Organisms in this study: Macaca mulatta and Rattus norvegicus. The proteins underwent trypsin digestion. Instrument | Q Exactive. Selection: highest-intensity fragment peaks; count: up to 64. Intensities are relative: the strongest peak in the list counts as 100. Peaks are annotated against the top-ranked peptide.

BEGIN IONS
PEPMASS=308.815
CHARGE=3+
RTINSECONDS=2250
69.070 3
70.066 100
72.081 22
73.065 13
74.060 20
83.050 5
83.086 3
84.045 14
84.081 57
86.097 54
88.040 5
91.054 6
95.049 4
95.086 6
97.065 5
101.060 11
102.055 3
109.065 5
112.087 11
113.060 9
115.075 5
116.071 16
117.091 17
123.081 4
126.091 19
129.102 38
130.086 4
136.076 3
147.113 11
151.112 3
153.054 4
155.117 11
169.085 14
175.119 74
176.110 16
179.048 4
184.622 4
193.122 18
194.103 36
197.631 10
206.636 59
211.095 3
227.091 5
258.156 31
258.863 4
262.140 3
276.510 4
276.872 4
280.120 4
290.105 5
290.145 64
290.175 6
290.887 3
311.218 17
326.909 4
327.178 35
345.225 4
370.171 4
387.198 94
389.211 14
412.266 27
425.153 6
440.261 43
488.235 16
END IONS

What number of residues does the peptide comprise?
The peptide is 7 residues long.

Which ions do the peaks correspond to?
m/z 70.066: imm(P)
m/z 387.198: y3
m/z 175.119: y1
m/z 290.145: y2
m/z 86.097: imm(L/I)
m/z 440.261: b4-H3PO4
m/z 194.103: y3++
m/z 327.178: b3-H3PO4
m/z 258.156: b2
m/z 74.060: a1
m/z 112.087: imm(R-NH3)
m/z 425.153: b3
m/z 88.040: imm(D)
m/z 370.171: y3-NH3

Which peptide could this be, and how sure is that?
  TRS(+79.97)LPDR [0.85]

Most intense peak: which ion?
The ion imm(P) gives the peak at m/z 70.066; it corresponds to the immonium ion of proline.

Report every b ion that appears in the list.
b2 and b3.

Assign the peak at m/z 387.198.
The peak at m/z 387.198 comes from y3, that is, the last 3 residues (PDR), charge 1+.